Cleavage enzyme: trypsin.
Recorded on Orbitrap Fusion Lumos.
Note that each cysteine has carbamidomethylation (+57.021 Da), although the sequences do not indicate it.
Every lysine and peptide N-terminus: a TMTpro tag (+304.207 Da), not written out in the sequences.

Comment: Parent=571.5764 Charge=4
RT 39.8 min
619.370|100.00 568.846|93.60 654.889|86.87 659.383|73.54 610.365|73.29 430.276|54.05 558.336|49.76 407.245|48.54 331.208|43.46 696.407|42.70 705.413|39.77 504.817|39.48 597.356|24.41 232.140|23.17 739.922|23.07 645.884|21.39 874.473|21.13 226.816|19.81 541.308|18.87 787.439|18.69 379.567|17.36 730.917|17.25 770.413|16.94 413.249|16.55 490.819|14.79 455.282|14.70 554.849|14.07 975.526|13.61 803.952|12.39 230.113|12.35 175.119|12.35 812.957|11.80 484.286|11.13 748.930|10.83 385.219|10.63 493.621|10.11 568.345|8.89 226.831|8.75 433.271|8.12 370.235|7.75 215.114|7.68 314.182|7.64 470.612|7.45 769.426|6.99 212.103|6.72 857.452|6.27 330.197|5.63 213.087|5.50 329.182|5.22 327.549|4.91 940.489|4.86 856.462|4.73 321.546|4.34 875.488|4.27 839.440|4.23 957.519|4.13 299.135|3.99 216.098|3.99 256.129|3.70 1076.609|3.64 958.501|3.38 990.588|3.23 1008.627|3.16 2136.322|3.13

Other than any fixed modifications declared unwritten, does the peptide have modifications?
No, none.

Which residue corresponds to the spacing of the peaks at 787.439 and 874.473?
With a residue mass of 87.032, serine (S) matches the gap of 87.034.

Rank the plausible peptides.
LRPHTVQTATSQTQVVGR
Est. probability: 0.99
Could also be: none

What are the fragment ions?
175.12 (y1) | 212.10 (internal-QT-H2O) | 215.11 (y2-NH3) | 216.10 (internal-SQ) | 230.11 (internal-QT) | 232.14 (y2) | 314.18 (y3-NH3) | 329.18 (internal-TVQ) | 330.20 (y6(2+)) | 331.21 (y3) | 379.57 (b7(3+)) | 385.22 (y7-H2O(2+)) | 413.25 (b8(3+)) | 430.28 (y4) | 455.28 (b5(2+)) | 470.61 (b10(3+)) | 504.82 (b6(2+)) | 541.31 (y5-NH3) | 558.34 (y5) | 568.85 (b7(2+)) | 610.37 (b8-H2O(2+)) | 619.37 (b8(2+)) | 645.88 (b9-H2O(2+)) | 654.89 (b9(2+)) | 659.38 (y6) | 696.41 (b10-H2O(2+)) | 705.41 (b10(2+)) | 739.92 (b11-H2O(2+)) | 748.93 (b11(2+)) | 769.43 (y7-H2O) | 770.41 (y7-NH3) | 787.44 (y7) | 803.95 (b12-H2O(2+)) | 812.96 (b12(2+)) | 856.46 (y8-H2O) | 857.45 (y8-NH3) | 874.47 (y8) | 957.52 (y9-H2O) | 958.50 (y9-NH3) | 975.53 (y9) | 1008.63 (b6)

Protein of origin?
Putative lipoprotein (Bd0296, Q6MR05), residues 1133 to 1150.

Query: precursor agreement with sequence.
The deviation from the calculated m/z of 571.5768 is -0.6 ppm.